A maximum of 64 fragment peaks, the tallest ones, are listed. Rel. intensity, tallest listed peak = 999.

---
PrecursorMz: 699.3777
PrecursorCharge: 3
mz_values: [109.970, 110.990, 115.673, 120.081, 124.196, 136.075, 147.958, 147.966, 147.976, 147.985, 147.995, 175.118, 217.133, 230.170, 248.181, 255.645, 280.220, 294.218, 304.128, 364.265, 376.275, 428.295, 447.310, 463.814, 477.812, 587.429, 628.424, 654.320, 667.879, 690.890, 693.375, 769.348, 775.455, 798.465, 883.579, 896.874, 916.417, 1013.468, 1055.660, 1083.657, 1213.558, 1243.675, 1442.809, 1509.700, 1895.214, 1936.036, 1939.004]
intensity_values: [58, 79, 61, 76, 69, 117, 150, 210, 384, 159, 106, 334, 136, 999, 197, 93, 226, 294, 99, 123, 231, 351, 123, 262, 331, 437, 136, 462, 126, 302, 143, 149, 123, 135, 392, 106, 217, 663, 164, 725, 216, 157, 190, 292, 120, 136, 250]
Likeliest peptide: [TMT6plex]-K[TMT6plex]PAQAEPFDNTTYR
Estimated probability: 0.99
Elemental formula: C88[13C]8H148N22[15N]2O28 | Monoisotopic mass: 2095.1104 Da | Precursor mass error: +0.4 ppm | Intensity explained: 57% | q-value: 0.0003 | Species: Canis lupus | Order not shown by the fragments: P2-Q4, N10-Y13
Ions assigned:
  120.081 imm(F)
  136.075 imm(Y)
  175.118 y1
  230.170 tag ion
  294.218 b1^2+
  477.812 b5^2+
  587.429 b1
  654.320 y5
  693.375 precursor-H2O^3+
  769.348 y6
  883.579 b4
  916.417 y7
  1013.468 y8
  1055.660 a6
  1083.657 b6
  1213.558 y10
  1442.809 b9
  1509.700 y13

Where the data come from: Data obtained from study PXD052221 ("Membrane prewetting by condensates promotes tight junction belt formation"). The sample was prepared from Canis lupus familiaris. Time-resolved APEX2 proximity proteomics of ZO-1 in MDCK-II cells after a calcium switch, to follow how tight junction composition changes during belt assembly. Samples are compared with the calcium-depleted state (time zero) using TMT10plex labelling. Sample details: strain: MDCK-II. The protein sample was treated with trypsin for digestion. The spectra were recorded on Orbitrap Fusion Lumos.